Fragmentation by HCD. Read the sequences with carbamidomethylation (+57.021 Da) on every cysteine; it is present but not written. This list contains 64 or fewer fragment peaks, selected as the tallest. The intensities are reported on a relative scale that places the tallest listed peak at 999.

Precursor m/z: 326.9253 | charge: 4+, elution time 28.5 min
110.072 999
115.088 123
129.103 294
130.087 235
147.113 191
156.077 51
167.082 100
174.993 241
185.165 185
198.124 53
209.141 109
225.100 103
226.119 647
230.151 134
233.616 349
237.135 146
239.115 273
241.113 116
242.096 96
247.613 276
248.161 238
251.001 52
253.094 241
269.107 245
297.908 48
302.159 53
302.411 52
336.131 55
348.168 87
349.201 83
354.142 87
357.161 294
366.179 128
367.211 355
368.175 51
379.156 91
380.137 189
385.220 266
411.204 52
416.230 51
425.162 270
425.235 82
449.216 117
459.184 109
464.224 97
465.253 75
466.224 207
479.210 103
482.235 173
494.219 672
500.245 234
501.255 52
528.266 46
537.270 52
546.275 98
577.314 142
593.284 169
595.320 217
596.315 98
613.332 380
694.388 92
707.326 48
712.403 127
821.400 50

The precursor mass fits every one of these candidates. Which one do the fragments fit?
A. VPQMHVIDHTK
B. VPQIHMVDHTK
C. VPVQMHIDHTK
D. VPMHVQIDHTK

VPQMHVIDHTK, listed as A. Matched b and y ions per candidate: 8 for A, 4 for B, 5 for C and 5 for D.

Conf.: 99%
What each peak is:
imm. H 110.072
y1-H2O 129.103
y1-NH3 130.087
y1 147.113
y2-H2O 230.151
y2 248.161
y10^4+ 302.159
y10^4+ isotope 302.411
internal DHT-H2O 336.131
internal DHT 354.142
internal PQM 357.161
internal IDH 366.179
y3-H2O 367.211
internal MHV 368.175
y3 385.220
y7-H2O^2+ 416.230
y7^2+ 425.235
y4-H2O 482.235
internal PQMH 494.219
y4 500.245
y9-NH3^2+ 546.275
b5 593.284
y5-H2O 595.320
y5-NH3 596.315
y5 613.332
y6-H2O 694.388
y6 712.403